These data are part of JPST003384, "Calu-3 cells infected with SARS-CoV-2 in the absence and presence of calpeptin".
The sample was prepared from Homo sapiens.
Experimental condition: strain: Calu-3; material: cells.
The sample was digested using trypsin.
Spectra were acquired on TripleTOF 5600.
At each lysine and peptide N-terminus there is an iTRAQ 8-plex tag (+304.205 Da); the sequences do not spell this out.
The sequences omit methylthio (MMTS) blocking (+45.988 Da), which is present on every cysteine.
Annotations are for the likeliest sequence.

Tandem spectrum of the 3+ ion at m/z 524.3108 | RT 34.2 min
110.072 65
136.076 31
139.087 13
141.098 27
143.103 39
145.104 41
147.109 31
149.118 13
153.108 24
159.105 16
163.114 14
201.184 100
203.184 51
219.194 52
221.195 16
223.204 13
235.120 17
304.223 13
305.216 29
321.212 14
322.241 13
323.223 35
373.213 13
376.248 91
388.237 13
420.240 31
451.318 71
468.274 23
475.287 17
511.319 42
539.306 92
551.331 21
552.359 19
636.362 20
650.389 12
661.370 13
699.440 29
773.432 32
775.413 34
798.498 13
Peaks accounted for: [(539.306, "b2"), (376.248, "b1"), (451.318, "y1"), (110.072, "Imm-H"), (511.319, "a2"), (773.432, "b4"), (136.076, "Imm-Y"), (699.440, "y3"), (636.362, "b3"), (552.359, "y2"), (798.498, "y4")]
What it could be:
- AYPHVFTK (prob. 99%)
Formula: C61[13C]14H115N17[15N]2O17 | Theoretical neutral mass: 1569.9129 Da | Precursor error: -1.5 ppm | Share of listed intensity explained: 40% | Cleavages seen: 7 of 7 | Source protein: Cytochrome b-c1 complex subunit 8 (UQCRQ, O14949) | Organism: Homo sapiens | Neutral mass: 1569.911 Da | Order not fixed by the main ion series: none